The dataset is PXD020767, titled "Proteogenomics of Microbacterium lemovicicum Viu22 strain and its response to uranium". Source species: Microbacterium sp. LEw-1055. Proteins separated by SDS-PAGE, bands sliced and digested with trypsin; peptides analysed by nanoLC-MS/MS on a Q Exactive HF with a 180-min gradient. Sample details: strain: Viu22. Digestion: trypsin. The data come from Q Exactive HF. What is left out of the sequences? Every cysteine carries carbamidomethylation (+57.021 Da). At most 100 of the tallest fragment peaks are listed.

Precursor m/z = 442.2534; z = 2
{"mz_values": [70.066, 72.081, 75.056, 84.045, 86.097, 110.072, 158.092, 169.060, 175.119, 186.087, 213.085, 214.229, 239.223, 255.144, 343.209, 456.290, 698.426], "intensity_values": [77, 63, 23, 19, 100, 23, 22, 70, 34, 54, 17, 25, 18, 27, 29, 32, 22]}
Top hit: GQELIAPR
Est. probability: 99%
PTMs: none
Monoisotopic mass: 882.4923 Da
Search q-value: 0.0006
Residues whose order the peaks leave open: G1-Q2, E3-L4, A6-P7
Peaks accounted for: {"y1": 175.119, "y3": 343.209, "y4": 456.290, "y6": 698.426, "b2": 186.087, "y2-NH3": 255.144, "b2-NH3": 169.060, "a2": 158.092, "imm P": 70.066, "imm E-H2O": 84.045, "imm L/I": 86.097}